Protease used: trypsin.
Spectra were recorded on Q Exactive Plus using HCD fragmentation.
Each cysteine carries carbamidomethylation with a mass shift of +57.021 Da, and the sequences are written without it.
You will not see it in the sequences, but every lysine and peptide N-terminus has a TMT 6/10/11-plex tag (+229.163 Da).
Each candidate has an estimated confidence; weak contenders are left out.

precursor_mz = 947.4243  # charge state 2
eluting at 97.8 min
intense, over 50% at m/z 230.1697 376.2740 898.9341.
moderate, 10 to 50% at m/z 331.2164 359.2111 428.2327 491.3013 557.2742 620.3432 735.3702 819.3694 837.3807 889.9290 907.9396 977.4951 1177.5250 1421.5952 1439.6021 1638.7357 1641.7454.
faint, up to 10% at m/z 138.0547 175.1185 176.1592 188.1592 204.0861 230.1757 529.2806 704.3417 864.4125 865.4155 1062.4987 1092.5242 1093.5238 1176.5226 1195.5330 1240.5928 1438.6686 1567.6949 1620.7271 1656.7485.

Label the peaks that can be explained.
376.2740 -> y1 +K, 491.3013 -> y2 +D, 620.3432 -> y3 +E, 735.3702 -> y4 +D, 864.4125 -> y5 +E, 977.4951 -> y6 +I, 1092.5242 -> y7 +D, 359.2111 -> b1 +E, 428.2327 -> b2-H3PO4, 557.2742 -> b3-H3PO4, 704.3417 -> b4-H3PO4, 819.3694 -> b5-H3PO4, 1176.5226 -> b8-H3PO4, 331.2164 -> a1, 230.1697 -> tag ion, 865.4155 -> y5 iso1, 1093.5238 -> y7 iso1

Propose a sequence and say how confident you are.
ES[Phospho]EFDIEDEDK
Match confidence: almost certain

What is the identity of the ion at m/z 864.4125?
Peak m/z 864.4125 -> y5: the last 5 residues (EDEDK), charge 1+.